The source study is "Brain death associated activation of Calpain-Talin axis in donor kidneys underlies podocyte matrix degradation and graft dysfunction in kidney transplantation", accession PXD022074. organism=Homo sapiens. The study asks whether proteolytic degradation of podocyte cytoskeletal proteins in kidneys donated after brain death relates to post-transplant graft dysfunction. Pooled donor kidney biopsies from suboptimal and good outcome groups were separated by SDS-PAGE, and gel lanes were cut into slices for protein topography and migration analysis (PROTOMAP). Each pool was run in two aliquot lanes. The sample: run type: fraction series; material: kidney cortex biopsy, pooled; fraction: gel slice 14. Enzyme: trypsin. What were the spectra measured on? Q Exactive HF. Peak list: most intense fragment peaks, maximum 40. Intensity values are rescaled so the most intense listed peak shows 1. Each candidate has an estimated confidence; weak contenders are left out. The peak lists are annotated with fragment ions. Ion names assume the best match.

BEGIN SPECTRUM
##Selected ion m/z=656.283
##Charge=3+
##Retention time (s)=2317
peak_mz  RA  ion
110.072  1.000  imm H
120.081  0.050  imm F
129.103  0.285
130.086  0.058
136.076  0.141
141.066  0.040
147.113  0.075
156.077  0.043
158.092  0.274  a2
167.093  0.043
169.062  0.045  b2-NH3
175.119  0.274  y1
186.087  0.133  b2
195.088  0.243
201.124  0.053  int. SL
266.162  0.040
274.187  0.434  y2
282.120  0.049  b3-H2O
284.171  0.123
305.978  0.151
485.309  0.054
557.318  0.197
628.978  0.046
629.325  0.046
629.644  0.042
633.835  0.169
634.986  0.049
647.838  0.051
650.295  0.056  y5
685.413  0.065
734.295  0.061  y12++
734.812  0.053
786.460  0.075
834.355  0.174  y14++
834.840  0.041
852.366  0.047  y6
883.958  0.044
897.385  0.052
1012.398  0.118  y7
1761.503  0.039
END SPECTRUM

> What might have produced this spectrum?
NANSLGGGFHC[Carbamidomethyl]W[Oxidation]TC[Carbamidomethyl]DVR (0.90)

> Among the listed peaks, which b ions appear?
b2.

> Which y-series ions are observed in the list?
y1, y2, y5, y6, y7, y12 and y14.

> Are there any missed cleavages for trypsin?
Zero missed sites.

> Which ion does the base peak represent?
What appears at m/z 110.072 is imm H, namely the immonium ion of histidine.